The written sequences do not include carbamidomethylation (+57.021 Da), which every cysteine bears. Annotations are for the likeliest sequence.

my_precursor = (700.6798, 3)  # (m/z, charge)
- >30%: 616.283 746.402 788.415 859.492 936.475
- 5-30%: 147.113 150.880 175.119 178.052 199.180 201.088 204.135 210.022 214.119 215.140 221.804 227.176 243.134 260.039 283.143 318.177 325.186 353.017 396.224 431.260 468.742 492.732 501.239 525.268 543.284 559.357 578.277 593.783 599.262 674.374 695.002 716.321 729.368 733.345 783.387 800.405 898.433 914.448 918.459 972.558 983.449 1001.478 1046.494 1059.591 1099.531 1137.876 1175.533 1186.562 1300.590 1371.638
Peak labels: y1+ +K = 147.113 | y2+ +G = 204.135 | y3+ +N = 318.177 | y4+ +I = 431.260 | y5+ +K = 559.357 | y6+ +D = 674.374 | y8+ +FD = 936.475 | y8++ = 468.742 | y9+ +Y = 1099.531 | y10+ +S = 1186.562 | y10++ = 593.783 | y12+ +AN = 1371.638 | b5+ = 616.283 | b6+ +I = 729.368 | b7+ +A = 800.405 | b8+ +N = 914.448 | b9+ +S = 1001.478 | b9++ = 501.239 | y8-H2O+ = 918.459 | b5-NH3+ = 599.262 | b7-NH3+ = 783.387 | b9-NH3++ = 492.732 | precursor-NH3+++ = 695.002
Possible identities:
#1 KNMNQIANSYFDDKINGK [99%]
Modifications: none
Formula: C90H142N26O30S
Error: +3.3 ppm
Explained intensity: 41%
Cleavages seen: 12 of 17
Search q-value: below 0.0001
Protein: Alkaline phosphatase 4 (BATR1942_02305, A0ABM5LUH3)
Protein's organism: Bacillus atrophaeus
Neutral mass: 2099.018 Da

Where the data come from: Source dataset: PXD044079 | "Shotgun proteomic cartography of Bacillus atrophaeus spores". Sample species: Bacillus atrophaeus ATCC 9372. Conditions of this sample: strain: ATCC 9372; material: spores; extract: SDS-PAGE single band, trypsin digest. The digesting enzyme was trypsin. Recorded on Q Exactive HF.